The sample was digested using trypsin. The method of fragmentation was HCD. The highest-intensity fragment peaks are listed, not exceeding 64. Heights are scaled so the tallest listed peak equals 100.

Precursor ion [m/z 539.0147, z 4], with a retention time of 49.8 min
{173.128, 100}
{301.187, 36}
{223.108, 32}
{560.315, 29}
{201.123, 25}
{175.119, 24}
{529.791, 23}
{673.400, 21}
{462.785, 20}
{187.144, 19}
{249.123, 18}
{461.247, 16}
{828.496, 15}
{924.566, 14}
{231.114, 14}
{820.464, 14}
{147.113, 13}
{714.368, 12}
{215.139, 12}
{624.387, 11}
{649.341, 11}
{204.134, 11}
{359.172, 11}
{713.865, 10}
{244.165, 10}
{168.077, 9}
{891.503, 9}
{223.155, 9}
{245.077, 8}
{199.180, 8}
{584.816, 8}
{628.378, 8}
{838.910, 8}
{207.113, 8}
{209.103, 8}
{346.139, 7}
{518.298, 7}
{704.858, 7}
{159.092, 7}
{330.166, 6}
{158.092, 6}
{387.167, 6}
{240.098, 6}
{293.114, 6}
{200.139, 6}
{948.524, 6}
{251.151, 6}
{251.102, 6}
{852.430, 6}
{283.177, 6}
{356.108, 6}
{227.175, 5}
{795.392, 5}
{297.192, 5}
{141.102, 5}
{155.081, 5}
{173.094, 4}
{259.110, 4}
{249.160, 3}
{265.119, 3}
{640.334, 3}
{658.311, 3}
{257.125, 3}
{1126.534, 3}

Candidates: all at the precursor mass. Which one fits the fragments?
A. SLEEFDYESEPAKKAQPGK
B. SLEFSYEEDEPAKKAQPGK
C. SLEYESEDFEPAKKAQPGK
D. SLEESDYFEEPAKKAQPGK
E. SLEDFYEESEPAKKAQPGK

Choice B, SLEFSYEEDEPAKKAQPGK.

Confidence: 99%
Peaks accounted for:
- 147.11: y1
- 173.13: a2
- 201.12: b2
- 204.13: y2
- 283.18: y3-H2O
- 297.19: internal-PAK
- 301.19: y3
- 330.17: b3
- 462.79: y9^2+
- 518.30: y10-H2O^2+
- 584.82: y11^2+
- 624.39: internal-PAKKAQ
- 628.38: y6
- 640.33: y12-H2O^2+
- 649.34: y12^2+
- 704.86: y13-H2O^2+
- 713.87: y13^2+
- 714.37: y13^2+ isotope
- 795.39: y14^2+
- 838.91: y15^2+
- 924.57: y9
Probably mixed in: QGAFLVNTAR (2+), giving y1 175.12, b3 257.13, y4 461.25, y5 560.32, y6 673.40, y7 820.46, y8 891.50, y9 948.52